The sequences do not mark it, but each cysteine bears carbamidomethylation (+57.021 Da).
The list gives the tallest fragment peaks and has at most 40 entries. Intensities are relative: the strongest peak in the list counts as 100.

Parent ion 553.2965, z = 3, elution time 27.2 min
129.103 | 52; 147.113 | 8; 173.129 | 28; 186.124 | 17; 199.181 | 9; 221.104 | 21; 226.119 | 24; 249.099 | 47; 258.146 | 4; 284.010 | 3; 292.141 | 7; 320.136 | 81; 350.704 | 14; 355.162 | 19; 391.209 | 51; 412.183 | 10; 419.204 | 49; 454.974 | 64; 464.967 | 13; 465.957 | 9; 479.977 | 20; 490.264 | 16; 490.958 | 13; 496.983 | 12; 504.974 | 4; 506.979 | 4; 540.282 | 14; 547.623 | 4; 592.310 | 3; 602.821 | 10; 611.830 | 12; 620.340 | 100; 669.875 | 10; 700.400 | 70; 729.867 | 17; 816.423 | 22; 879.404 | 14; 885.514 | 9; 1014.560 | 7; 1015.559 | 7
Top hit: [Gln->pyro-Glu]-QHAVPQEGKPITNQK
ID confidence: 99%
Mods: cyclisation to pyroglutamate on the N-terminus
Chemical formula: C72H116N22O23
Theoretical neutral mass: 1656.8584 Da
Precursor error: +5.6 ppm
Cleavages seen: 8 of 14
Protein's organism: Homo sapiens
Observed mass: 1656.868 Da
Assignments:
129.103 | 52 y1-H2O+; 147.113 | 8 y1+; 173.129 | 28 ?; 186.124 | 17 internal GK; 199.181 | 9 ?; 221.104 | 21 a2+; 226.119 | 24 internal PQ; 249.099 | 47 b2+; 258.146 | 4 y2-NH3+; 284.010 | 3 ?; 292.141 | 7 a3+; 320.136 | 81 b3+; 350.704 | 14 y6++; 355.162 | 19 internal PQE; 391.209 | 51 a4+; 412.183 | 10 internal PQEG; 419.204 | 49 b4+; 454.974 | 64 ?; 464.967 | 13 ?; 465.957 | 9 ?; 479.977 | 20 ?; 490.264 | 16 y4+; 490.958 | 13 ?; 496.983 | 12 ?; 504.974 | 4 ?; 506.979 | 4 ?; 540.282 | 14 internal PQEGK; 547.623 | 4 precursor-NH3+++; 592.310 | 3 ?; 602.821 | 10 ?; 611.830 | 12 y11-NH3++; 620.340 | 100 y11++; 669.875 | 10 y12++; 700.400 | 70 y6+; 729.867 | 17 ?; 816.423 | 22 ?; 879.404 | 14 ?; 885.514 | 9 y8+; 1014.560 | 7 y9+; 1015.559 | 7 y9+ 13C

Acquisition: The material is from Homo sapiens. Ions fragmented via HCD.